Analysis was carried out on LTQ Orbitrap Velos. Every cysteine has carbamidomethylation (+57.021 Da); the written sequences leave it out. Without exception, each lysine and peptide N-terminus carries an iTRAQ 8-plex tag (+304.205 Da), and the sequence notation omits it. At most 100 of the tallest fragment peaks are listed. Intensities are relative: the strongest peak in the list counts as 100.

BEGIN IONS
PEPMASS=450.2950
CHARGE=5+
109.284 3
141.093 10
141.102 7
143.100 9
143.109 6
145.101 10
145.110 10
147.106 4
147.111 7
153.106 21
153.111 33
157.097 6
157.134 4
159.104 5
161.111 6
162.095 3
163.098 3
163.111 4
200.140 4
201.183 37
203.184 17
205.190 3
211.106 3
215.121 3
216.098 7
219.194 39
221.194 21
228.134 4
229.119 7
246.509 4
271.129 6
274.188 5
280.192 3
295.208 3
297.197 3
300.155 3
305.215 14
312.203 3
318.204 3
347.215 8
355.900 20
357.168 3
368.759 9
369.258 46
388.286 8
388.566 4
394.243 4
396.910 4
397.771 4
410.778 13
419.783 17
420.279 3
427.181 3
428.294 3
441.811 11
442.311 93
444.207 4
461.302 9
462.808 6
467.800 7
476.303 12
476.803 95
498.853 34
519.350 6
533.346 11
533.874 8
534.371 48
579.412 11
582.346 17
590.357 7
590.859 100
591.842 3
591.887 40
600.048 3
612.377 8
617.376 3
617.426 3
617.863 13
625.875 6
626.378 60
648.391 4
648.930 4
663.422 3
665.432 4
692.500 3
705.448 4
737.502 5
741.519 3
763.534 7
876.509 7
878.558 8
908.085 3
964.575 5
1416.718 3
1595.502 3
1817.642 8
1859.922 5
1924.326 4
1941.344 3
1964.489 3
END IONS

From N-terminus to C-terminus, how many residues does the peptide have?
Residues: 9.

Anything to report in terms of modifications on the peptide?
No modification to report.

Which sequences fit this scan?
KTNLDALKK
Estimated probability: 0.99

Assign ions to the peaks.
590.859 is b5(2+) | 476.803 is b3(2+) | 442.311 is y2(2+) | 626.378 is b6(2+) | 534.371 is y4(2+) | 369.258 is b1(2+) | 591.887 is y5(2+) | 498.853 is y3(2+) | 582.346 is b5-17(2+) | 419.783 is b2(2+) | 305.215 is tag ion | 617.863 is b6-17(2+) | 410.778 is b2-18(2+) | 533.346 is b4(2+) | 467.800 is b3-18(2+) | 216.098 is int TN | 229.119 is int LD | 705.448 is y7(2+) | 228.134 is int NL | 200.140 is int NL-28 | 444.207 is int TNLD | 617.376 is b6-18(2+) | 420.279 is b2(2+)+i | 295.208 is y2(3+) | 300.155 is int LDA | 617.426 is int ALK

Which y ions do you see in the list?
y2, y3, y4, y5 and y7.

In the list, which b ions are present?
b1, b2, b3, b4, b5 and b6.

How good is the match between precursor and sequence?
We calculate m/z 450.2952, so the error is -0.5 ppm.